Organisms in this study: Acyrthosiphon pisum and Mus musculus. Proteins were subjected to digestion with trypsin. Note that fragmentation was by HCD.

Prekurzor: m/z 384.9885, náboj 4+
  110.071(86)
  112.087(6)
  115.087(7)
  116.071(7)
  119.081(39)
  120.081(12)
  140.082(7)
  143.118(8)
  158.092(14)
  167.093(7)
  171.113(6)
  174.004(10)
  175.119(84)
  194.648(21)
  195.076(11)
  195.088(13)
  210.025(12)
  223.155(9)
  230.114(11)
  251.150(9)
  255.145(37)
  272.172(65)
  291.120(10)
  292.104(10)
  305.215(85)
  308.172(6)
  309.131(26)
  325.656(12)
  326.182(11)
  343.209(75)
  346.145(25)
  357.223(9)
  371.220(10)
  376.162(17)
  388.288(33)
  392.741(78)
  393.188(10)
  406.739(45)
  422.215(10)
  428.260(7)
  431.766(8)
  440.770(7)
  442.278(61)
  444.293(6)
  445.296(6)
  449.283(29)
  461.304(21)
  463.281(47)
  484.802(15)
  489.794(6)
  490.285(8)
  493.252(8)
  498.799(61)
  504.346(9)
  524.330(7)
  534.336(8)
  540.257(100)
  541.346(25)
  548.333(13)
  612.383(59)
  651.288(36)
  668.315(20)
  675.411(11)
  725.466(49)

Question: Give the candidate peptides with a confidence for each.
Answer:
1) AK[+304.2071]NGHLAVVAPR [secure]

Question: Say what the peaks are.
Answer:
* 110.071 = Imm-H
* 112.087 = Imm-R-NH3
* 143.118 = internal AV-CO
* 158.092 = y1-NH3
* 167.093 = internal GH-CO
* 171.113 = internal AV
* 175.119 = y1
* 195.088 = internal GH
* 223.155 = internal HL-CO
* 251.150 = internal HL
* 255.145 = y2-NH3
* 272.172 = y2
* 305.215 = whole tag
* 308.172 = internal GHL
* 309.131 = internal NGH
* 326.182 = y3-NH3
* 343.209 = y3
* 406.739 = b5^2+
* 422.215 = internal NGHL
* 431.766 = y8^2+
* 442.278 = y4
* 463.281 = b6^2+
* 489.794 = b7-H2O^2+
* 490.285 = b7-NH3^2+
* 498.799 = b7^2+
* 504.346 = b2
* 541.346 = y5
* 548.333 = b8^2+
* 612.383 = y6
* 675.411 = b4
* 725.466 = y7

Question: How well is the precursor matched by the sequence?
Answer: We calculate m/z 384.9878, so the error is +1.8 ppm.

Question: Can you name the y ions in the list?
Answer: y1, y2, y3, y4, y5, y6, y7 and y8.